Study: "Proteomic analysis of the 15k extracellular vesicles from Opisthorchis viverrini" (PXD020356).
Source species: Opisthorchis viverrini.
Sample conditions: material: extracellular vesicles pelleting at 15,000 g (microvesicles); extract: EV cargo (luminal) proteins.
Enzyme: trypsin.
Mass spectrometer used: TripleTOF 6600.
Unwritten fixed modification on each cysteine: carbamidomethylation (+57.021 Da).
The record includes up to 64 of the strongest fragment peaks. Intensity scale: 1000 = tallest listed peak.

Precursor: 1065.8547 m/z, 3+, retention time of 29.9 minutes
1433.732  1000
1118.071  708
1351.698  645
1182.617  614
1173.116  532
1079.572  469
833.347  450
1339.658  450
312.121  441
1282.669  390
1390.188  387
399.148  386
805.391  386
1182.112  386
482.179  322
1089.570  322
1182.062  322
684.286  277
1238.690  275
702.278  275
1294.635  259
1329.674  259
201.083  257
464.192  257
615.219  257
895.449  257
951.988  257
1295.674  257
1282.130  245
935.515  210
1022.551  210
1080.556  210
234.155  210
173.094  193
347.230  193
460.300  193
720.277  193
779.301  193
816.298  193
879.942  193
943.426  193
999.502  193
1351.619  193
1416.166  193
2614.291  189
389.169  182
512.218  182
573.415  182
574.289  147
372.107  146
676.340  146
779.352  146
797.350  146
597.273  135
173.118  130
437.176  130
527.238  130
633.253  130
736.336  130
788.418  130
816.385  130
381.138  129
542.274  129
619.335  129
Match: EAESTDSLQGFQLTHSLGGGTGSGM(ox)GTLLISK
Confidence in the match: firm, 99%
Other possibilities: none in contention
Molecular formula: C134H219N37O51S
Calculated mass: 3194.5401 Da
Mass error: +0.7 ppm
Bond coverage: 16 of 31
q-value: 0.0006
Residues the ladder does not order: E1-A2, D6-S7, F11-Q12, T14-L17, G20-T21, G24-L29, I30-K32
Labelled peaks: 173.09 [a2], 201.08 [b2], 312.12 [b3-H2O], 347.23 [y3], 399.15 [b4-H2O], 615.22 [b6-H2O], 619.34 [y13(2+)], 676.34 [y15(2+)], 720.28 [b7], 833.35 [b8], 895.45 [y19(2+)], 935.52 [y9], 951.99 [y20(2+)], 1022.55 [y10], 1079.57 [y11], 1080.56 [y22-H2O(2+)], 1089.57 [y22(2+)], 1118.07 [y23(2+)], 1173.12 [y24-H2O(2+)], 1182.11 [y24(2+)], 1182.62 [y24(2+)+i], 1339.66 [y27(2+)], 1351.70 [y15], 1390.19 [y28(2+)], 1416.17 [b29-H2O(2+)], 1433.73 [y29(2+)]